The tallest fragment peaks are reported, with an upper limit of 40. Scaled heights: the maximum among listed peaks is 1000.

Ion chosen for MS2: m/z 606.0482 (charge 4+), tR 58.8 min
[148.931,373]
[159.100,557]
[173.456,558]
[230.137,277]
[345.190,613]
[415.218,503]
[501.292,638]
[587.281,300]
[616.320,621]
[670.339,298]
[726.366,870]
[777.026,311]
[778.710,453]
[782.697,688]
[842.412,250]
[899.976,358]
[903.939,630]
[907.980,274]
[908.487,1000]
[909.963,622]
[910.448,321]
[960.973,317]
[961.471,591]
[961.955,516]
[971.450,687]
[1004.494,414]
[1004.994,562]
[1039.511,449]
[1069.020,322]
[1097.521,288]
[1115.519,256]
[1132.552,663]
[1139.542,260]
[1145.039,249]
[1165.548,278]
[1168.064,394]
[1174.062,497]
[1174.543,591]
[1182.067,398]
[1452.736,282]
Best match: AGAQRDEPESGTWRPPAPSQGAR (near certain, 99%)
Modifications: none; Formula: C101H157N35O35; Intensity explained: 54%; Bond coverage: 12 of 22; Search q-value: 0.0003; From protein: Glutamate receptor ionotropic, NMDA 3A (Grin3a, A2AIR5); Precursor neutral mass: 2420.164 Da
Fragment annotation:
ion	m/z
z1+	159.100
z2+	230.137
c4+	345.190
z4+	415.218
c5+	501.292
c6+	616.320
z7+	670.339
z14++	726.366
z22+++	778.710
c8+	842.412
z17++	903.939
c18++	960.973
c18++ isotope	961.471
c9+	971.450
c19++	1004.494
c19++ isotope	1004.994
z19++	1039.511
c11+	1115.519
c22++	1132.552
z14+H+	1452.736

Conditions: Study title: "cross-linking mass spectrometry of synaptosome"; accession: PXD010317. This sample is of Mus musculus origin. Recorded for this sample: run type: fraction series; strain: C57BL/6; material: cerebellum; extract: synaptosome fraction; treatment: DSSO cross-linking; fraction: SCX fraction 18. Protease: trypsin. Instrument: LTQ Orbitrap Elite, ETD.